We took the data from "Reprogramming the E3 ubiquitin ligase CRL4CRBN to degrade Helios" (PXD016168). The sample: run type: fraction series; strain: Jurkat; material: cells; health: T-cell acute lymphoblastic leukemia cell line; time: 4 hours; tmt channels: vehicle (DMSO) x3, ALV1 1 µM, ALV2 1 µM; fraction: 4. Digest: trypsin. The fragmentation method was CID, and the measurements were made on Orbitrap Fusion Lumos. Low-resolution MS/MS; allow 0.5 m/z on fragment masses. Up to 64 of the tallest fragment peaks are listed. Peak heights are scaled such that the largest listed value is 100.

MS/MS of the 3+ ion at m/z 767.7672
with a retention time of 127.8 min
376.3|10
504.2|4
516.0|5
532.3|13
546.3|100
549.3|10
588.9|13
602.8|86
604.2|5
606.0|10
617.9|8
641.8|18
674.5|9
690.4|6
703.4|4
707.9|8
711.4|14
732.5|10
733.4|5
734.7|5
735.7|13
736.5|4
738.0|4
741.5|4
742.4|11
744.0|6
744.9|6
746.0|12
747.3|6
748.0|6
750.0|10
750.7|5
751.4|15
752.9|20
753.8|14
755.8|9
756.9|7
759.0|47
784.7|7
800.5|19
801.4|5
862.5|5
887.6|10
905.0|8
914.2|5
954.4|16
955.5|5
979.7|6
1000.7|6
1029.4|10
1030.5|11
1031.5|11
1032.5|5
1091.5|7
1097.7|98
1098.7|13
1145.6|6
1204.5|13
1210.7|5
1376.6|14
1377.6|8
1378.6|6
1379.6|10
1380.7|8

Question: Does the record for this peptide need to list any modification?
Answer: Yes, modified as follows: a TMT 6/10/11-plex tag on the N-terminus and a TMT 6/10/11-plex tag on K17.

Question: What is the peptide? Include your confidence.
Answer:
  [TMT6plex]-SSSQSTFHIPLSPVEVK[TMT6plex]: 99%

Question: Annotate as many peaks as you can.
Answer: [(546.3, "b8++"), (1097.7, "y8"), (602.8, "b9++"), (800.5, "y5"), (954.4, "b7"), (751.4, "b12++"), (1098.7, "y8 iso1"), (1204.5, "b9"), (742.4, "b12-H2O++"), (606.0, "y9++"), (887.6, "y6"), (549.3, "y8++"), (376.3, "y1"), (674.5, "y10++"), (707.9, "b11++"), (905.0, "b15-H2O++"), (1091.5, "b8"), (748.0, "y11++"), (1000.7, "y7"), (914.2, "b15++"), (801.4, "y5 iso1"), (1210.7, "y9"), (955.5, "b7 iso1"), (703.4, "y4")]

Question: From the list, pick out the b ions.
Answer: b7, b8, b9, b11, b12 and b15.

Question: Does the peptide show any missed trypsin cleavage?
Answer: No missed cleavages.

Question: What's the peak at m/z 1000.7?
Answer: You are looking at y7 at m/z 1000.7, which corresponds to the last 7 residues (LSPVEVK), charge 1+.

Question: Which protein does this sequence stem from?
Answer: Rho guanine nucleotide exchange factor 11 (ARHGEF11, O15085), residues 545 to 561.